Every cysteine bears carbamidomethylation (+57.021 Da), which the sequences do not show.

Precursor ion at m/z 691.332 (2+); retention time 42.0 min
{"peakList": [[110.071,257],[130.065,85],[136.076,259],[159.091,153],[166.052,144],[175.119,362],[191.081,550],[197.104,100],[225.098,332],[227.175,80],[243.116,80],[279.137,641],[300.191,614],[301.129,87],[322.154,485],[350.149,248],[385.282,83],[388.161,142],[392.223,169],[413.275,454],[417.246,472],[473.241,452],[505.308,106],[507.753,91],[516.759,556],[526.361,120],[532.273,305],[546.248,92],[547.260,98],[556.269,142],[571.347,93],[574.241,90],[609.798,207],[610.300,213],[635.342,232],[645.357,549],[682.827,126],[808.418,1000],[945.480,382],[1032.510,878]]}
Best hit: YWSHYIDIER (almost certain)
Modifications: none | Calculated mass: 1380.6463 Da | Intensity explained: 67%
Peak identities: 175.12: y1; 417.25: y3; 532.27: y4; 645.36: y5; 808.42: y6; 945.48: y7; 473.24: y7++; 1032.51: y8; 516.76: y8++; 609.80: y9++; 350.15: b2; 574.24: b4; 507.75: y8-H2O++; 322.15: a2; 546.25: a4; 197.10: int. SH-CO; 225.10: int. SH; 301.13: int. HY; 388.16: int. SHY; 110.07: H immonium; 136.08: Y immonium; 159.09: W immonium; 610.30: y9++ M+1

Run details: Experimental condition: run type: standard; material: synthetic tryptic peptide pool. MS2 spectra: HCD, acquired on Orbitrap Fusion ETD. These are synthetic peptides, not a digest.